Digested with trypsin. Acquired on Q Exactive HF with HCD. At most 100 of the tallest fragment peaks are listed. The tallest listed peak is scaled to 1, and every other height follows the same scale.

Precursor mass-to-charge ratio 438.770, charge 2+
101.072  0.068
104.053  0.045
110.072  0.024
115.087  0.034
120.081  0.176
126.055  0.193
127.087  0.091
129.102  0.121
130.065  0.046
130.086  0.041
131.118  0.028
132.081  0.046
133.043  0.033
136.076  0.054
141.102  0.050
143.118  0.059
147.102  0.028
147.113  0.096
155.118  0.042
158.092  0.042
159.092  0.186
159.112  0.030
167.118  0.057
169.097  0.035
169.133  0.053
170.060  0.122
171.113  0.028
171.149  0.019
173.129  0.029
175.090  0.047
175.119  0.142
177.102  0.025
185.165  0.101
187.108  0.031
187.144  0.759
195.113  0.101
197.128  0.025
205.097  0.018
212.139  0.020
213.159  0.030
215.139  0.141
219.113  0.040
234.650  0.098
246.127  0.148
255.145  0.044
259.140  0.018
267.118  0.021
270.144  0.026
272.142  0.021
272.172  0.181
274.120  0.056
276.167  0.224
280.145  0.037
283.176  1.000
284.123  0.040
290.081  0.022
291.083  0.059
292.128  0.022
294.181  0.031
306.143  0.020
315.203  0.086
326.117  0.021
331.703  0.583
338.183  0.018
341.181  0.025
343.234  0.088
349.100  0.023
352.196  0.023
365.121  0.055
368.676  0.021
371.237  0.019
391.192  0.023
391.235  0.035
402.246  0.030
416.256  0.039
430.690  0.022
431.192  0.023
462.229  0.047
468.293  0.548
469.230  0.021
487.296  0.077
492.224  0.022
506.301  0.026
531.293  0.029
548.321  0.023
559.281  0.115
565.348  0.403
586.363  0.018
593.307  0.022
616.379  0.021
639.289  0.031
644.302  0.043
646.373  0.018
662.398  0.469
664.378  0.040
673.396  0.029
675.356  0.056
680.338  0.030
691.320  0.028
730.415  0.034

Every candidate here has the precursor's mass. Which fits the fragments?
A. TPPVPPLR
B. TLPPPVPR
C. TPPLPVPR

Option B. The counts of b and y ions that match are 1 for A, 11 for B and 6 for C.

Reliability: 0.99
Matched peaks: 175.119: y1, 272.172: y2, 371.237: y3, 468.293: y4, 234.650: y4++, 565.348: y5, 283.176: y5++, 662.398: y6, 331.703: y6++, 215.139: b2, 506.301: b5, 158.092: y1-NH3, 255.145: y2-NH3, 548.321: y5-NH3, 197.128: b2-H2O, 294.181: b3-H2O, 391.235: b4-H2O, 187.144: a2, 167.118: PP-CO internal, 195.113: PP internal